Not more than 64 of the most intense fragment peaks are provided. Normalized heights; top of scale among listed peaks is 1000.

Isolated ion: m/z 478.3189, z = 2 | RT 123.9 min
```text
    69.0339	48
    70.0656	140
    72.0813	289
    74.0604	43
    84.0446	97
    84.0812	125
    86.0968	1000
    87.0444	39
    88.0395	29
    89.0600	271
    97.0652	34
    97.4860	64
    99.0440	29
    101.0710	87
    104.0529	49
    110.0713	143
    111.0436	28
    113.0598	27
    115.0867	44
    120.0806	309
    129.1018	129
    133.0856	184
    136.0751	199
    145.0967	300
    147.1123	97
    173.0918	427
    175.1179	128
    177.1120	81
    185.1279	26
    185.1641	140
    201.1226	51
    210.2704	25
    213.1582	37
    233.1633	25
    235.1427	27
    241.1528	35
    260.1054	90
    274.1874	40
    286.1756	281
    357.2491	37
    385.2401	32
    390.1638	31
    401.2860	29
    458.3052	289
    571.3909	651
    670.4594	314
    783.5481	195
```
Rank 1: TALVIGILR
Chance of being right: 99%
Other contenders: nothing close
Modifications: none
Formula: C44H82N12O11
Calculated mass: 954.6226 Da
Error: +0.7 ppm
Share of listed intensity explained: 62%
Peak identities:
- 175.1179: y1
- 401.2860: y3
- 458.3052: y4
- 571.3909: y5
- 670.4594: y6
- 783.5481: y7
- 173.0918: b2
- 286.1756: b3
- 385.2401: b4
- 74.0604: a1
- 145.0967: a2
- 357.2491: a4
- 185.1279: internal AL
- 185.1641: internal LV-CO
- 213.1582: internal LV
- 72.0813: imm V
- 86.0968: imm L/I

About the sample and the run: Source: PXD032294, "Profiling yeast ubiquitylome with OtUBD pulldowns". organism=Saccharomyces cerevisiae. Conditions of this sample: material: whole cell lysate, affinity pulldown eluate; medium: YPD; time: mid-exponential phase. Proteins were digested with trypsin. These spectra were measured on Q Exactive.